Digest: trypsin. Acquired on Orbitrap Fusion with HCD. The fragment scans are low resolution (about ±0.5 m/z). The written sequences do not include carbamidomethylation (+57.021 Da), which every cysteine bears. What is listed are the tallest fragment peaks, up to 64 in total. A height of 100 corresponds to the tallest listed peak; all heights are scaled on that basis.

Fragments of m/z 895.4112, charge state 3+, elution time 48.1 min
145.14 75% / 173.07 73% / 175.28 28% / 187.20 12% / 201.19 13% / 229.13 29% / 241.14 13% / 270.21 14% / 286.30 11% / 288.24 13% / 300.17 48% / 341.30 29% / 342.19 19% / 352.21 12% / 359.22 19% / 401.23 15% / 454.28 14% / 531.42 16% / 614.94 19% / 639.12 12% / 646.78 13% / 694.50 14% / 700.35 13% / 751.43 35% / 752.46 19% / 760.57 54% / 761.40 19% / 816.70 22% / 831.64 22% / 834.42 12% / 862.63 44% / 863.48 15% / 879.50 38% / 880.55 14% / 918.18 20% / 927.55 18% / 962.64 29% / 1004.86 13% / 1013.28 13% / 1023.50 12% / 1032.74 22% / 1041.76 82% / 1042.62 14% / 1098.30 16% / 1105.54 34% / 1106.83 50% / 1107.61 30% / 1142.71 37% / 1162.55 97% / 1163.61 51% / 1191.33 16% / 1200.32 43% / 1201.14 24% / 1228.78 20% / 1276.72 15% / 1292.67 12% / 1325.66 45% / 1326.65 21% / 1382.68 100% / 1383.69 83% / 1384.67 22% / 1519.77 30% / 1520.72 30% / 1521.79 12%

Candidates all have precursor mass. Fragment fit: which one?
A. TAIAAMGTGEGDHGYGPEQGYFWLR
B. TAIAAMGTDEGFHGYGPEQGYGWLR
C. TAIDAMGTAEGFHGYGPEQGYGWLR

C
Matched b and y ions stand at 9 for A, 17 for B and 23 for C.

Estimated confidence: 99%
Peaks accounted for: a_2 145.14, b_2 173.07, y_1 175.28, b_4^2+ 201.19, y_2-18 270.21, b_3 286.30, y_2 288.24, b_4 401.23, b_5-18 454.28, y_4 531.42, y_5 694.50, y_6 751.43, y_6 13C 752.46, y_13^2+ 760.57, y_15^2+ 862.63, y_7 879.50, y_7 13C 880.55, y_16-18^2+ 918.18, y_17^2+ 962.64, y_18^2+ 1013.28, y_19-18^2+ 1032.74, y_19^2+ 1041.76, y_9 1105.54, y_20^2+ 1106.83, y_21^2+ 1142.71, y_10 1162.55, y_10 13C 1163.61, y_22^2+ 1200.32, y_11 1325.66, y_11 13C 1326.65, y_12 1382.68, y_12 13C 1383.69, y_13 1519.77, y_13 13C 1520.72